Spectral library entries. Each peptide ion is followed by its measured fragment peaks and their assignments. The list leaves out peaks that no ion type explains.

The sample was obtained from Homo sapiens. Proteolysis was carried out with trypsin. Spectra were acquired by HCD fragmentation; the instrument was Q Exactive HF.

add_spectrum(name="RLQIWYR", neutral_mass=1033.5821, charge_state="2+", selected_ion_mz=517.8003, data=[
    (84.045,11,"imm. Q-17"),
    (86.097,69,"imm. L/I"),
    (101.071,5,"imm. Q"),
    (112.087,14,"imm. R-17"),
    (136.076,31,"imm. Y"),
    (157.109,12,"y(1)-18"),
    (158.093,15,"y(1)-17"),
    (159.092,19,"imm. W"),
    (175.119,86,"y(1)"),
    (321.156,18,"y(2)-17"),
    (338.183,5,"y(2)"),
    (398.255,7,"b(3)"),
    (483.339,8,"a(4)"),
    (508.798,7,"parent-18^2"),
    (509.287,100,"parent-17^2"),
    (511.336,19,"b(4)"),
    (524.265,5,"y(3)"),
    (637.348,7,"y(4)"),
    (669.421,8,"a(5)"),
    (680.386,5,"b(5)-17"),
    (697.416,25,"b(5)"),
    (765.405,14,"y(5)"),
    (832.483,15,"a(6)"),
    (860.478,16,"b(6)"),
    (878.488,20,"y(6)")
])
Probability correct: 99%

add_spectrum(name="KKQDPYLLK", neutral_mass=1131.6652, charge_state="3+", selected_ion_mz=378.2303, data=[
    (84.045,13,"imm. Q-17"),
    (84.081,87,"imm. K-17"),
    (86.097,100,"imm. L/I"),
    (129.103,77,"b(2)^2"),
    (130.087,23,"y(1)-17"),
    (136.076,22,"imm. Y"),
    (147.113,54,"y(1)"),
    (242.132,19,"b(4)-17^2"),
    (250.646,9,"b(4)^2"),
    (260.198,13,"y(2)"),
    (317.204,10,"y(5)^2"),
    (373.283,9,"y(3)"),
    (536.340,8,"y(4)"),
    (633.394,11,"y(5)")
])
Probability correct: 99%

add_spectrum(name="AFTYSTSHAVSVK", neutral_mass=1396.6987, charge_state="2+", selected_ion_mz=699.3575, data=[
    (110.072,31,"imm. H"),
    (120.081,57,"imm. F"),
    (129.102,72,"y(1)-18"),
    (130.087,22,"y(1)-17"),
    (136.076,41,"imm. Y"),
    (147.113,50,"y(1)"),
    (191.118,85,"a(2)"),
    (219.113,56,"b(2)"),
    (246.181,11,"y(2)"),
    (302.149,35,"b(3)-18"),
    (320.161,38,"b(3)"),
    (333.214,27,"y(3)"),
    (432.282,12,"y(4)"),
    (458.247,13,"y(9)^2"),
    (503.318,13,"y(5)"),
    (539.779,27,"y(10)^2"),
    (581.300,11,"y(11)-18^2"),
    (590.307,42,"y(11)^2"),
    (663.837,13,"y(12)^2"),
    (671.311,39,"b(6)"),
    (690.345,24,"parent-18^2"),
    (690.846,28,"parent-17^2"),
    (727.412,31,"y(7)"),
    (828.455,39,"y(8)"),
    (915.492,100,"y(9)"),
    (1065.499,15,"b(10)"),
    (1078.559,55,"y(10)"),
    (1179.599,62,"y(11)")
])
Probability correct: 99%